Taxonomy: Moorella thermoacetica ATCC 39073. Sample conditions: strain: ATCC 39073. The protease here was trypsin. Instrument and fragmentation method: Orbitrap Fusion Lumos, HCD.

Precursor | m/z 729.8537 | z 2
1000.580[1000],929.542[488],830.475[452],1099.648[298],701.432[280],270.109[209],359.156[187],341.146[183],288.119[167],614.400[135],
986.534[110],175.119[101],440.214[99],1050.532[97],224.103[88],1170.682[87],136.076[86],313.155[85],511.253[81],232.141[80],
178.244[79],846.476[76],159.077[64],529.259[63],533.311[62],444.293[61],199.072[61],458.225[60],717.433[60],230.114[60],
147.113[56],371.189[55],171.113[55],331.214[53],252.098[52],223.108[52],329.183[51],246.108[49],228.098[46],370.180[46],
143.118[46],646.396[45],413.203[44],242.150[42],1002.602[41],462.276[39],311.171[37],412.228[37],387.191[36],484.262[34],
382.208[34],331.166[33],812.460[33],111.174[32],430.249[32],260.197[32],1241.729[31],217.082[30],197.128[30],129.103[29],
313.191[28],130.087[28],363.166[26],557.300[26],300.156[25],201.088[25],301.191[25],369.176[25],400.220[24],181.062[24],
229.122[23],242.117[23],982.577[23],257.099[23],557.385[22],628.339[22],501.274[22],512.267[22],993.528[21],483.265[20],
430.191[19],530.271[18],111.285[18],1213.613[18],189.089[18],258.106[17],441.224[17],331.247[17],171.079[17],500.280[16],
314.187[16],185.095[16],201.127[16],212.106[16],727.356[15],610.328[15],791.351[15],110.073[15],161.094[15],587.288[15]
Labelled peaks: 147.113 y1 +K, 260.197 y2 +I, 462.276 y4 +MA, 533.311 y5 +A, 646.396 y6 +L, 717.433 y7 +A, 846.476 y8 +E, 1050.532 y10 +GM(ox), 159.077 b2 +TG, 246.108 b3 +S, 129.103 y1-H2O, 130.087 y1-NH3, 986.534 y10-CH4SO, 228.098 b3-H2O, 136.076 Imm-Y
Rank 1: TGSYGM(ox)EALAMAIK
Est. probability: 90%
Calculated monoisotopic mass: 1457.6894 Da
Precursor mass error: +2.3 ppm
Bonds covered: 10 of 13
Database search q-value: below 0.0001
Precursor neutral mass: 1457.693 Da
Residues whose order the peaks leave open: T1-G2, G5-M6, M11-A12
Probable co-eluting peptide: ESAAVAVESGLIVGR (2+), giving 175.119 y1, 217.082 b2, 232.141 y2, 288.119 b3, 359.156 b4, 444.293 y4, 458.225 b5, 529.259 b6, 614.400 y6, 701.432 y7, 830.475 y8, 929.542 y9, 1000.580 y10, 1099.648 y11, 1170.682 y12, 1241.729 y13